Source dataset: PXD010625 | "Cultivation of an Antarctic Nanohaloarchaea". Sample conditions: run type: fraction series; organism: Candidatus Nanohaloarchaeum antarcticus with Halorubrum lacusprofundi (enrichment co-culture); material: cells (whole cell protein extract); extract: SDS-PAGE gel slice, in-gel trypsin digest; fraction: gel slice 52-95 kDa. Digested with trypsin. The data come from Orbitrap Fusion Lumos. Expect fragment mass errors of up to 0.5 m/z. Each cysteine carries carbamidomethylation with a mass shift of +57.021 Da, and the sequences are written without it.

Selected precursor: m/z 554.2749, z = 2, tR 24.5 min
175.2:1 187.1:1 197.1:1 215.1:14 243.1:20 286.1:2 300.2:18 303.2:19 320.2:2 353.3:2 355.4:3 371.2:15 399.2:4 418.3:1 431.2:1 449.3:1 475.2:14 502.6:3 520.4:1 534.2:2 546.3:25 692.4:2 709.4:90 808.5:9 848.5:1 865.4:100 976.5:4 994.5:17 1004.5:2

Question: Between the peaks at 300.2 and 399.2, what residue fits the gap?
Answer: Difference 99.0, in line with valine (V) (residue mass 99.1).

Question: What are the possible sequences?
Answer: LEGVYAGDQR, 99%

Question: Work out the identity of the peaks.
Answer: 175.2 is y(1), 215.1 is a(2), 243.1 is b(2), 286.1 is y(2)-17, 300.2 is b(3), 303.2 is y(2), 355.4 is y(6)^2, 371.2 is a(4), 399.2 is b(4), 418.3 is y(3), 475.2 is y(4), 546.3 is y(5), 709.4 is y(6), 808.5 is y(7), 865.4 is y(8), 976.5 is y(9)-18, 994.5 is y(9)

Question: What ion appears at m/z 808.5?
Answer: m/z 808.5 is due to y(7), that is, the last 7 residues (VYAGDQR), charge 1+.

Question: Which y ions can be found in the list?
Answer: y1, y2, y3, y4, y5, y6, y7, y8 and y9.